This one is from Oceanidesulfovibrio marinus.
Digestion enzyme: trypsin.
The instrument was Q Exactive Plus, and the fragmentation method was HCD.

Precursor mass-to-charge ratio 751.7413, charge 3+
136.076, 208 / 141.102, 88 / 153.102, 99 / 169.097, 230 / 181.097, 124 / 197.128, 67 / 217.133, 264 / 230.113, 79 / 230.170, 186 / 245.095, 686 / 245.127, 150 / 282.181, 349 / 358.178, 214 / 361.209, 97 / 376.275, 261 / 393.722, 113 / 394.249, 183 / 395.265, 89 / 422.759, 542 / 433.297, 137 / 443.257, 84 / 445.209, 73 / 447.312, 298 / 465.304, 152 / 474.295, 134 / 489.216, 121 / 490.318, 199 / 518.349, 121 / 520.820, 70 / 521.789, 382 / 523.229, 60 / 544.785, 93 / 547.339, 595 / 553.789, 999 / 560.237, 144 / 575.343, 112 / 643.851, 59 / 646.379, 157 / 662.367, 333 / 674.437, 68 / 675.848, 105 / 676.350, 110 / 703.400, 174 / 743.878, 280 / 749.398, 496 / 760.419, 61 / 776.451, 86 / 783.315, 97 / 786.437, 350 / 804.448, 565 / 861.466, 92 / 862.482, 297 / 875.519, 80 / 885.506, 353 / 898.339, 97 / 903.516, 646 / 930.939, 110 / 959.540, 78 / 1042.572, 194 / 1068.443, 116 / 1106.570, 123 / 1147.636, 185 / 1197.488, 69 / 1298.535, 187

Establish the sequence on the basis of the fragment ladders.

Given a precursor m/z of 751.7413 and a charge of 3+, the neutral mass equals 2252.202 Da.

y ladder, starting at 19.018 for water plus a proton, read from the C-terminus:
y1 376.275: +357.257 = K(+229.16)
y2 433.297: +57.022 = G
y3 490.318: +57.021 = G
y4 547.339: +57.021 = G
y5 662.367: +115.028 = D
y6 749.398: +87.031 = S
y7 862.482: +113.084 = L/I
y9 1106.570: +244.088 = a gap, perhaps D + E, or M(+15.99) + P
Difference between MH+ and the last y ion: 1146.64 = an unresolved gap

Take a proton (1.007) as the start and read the b series from the N-terminus:
b1 361.209: +360.202 = M with the terminal +229.16
b2 474.295: +113.086 = L/I
b3 575.343: +101.048 = T
b4 646.379: +71.036 = A
b5 703.400: +57.021 = G
b6 804.448: +101.048 = T
b7 903.516: +99.068 = V
b9 1147.636: +244.120 = a gap, perhaps F + P, or L/I + M

What the steps support is [+229.1629]-MLTAGTV[244.120][244.088]LSDGGGK[+229.1629]; they leave the rest open. L = Leu or Ile.

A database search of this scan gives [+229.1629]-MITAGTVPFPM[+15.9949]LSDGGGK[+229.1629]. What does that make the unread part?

244.120 = PF (calculated 244.121)
244.088 = PM[+15.9949] (calculated 244.088)
Peptide mass: 2252.195 Da (calculated).

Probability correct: 99%
Assignments: 197.13: internal-VP, 217.13: internal-PF-CO, 230.11: internal-TAG, 230.17: tag ion, 245.10: internal-PM[+15.9949], 245.13: internal-PF, 358.18: internal-PM[+15.9949]L, 361.21: b1, 376.28: y1, 433.30: y2, 445.21: internal-PM[+15.9949]LS, 474.30: b2, 489.22: internal-PFPM[+15.9949], 490.32: y3, 521.79: y9-CH4SO++, 544.79: y9-H2O++, 547.34: y4, 553.79: y9++, 560.24: internal-PM[+15.9949]LSD, 575.34: b3, 643.85: y11-CH4SO++, 646.38: b4, 662.37: y5, 675.85: y11++, 676.35: y11++ isotope, 703.40: b5, 749.40: y6, 776.45: a6, 786.44: b6-H2O, 804.45: b6, 862.48: y7, 875.52: a7, 885.51: b7-H2O, 903.52: b7, 1042.57: y9-CH4SO, 1106.57: y9, 1147.64: b9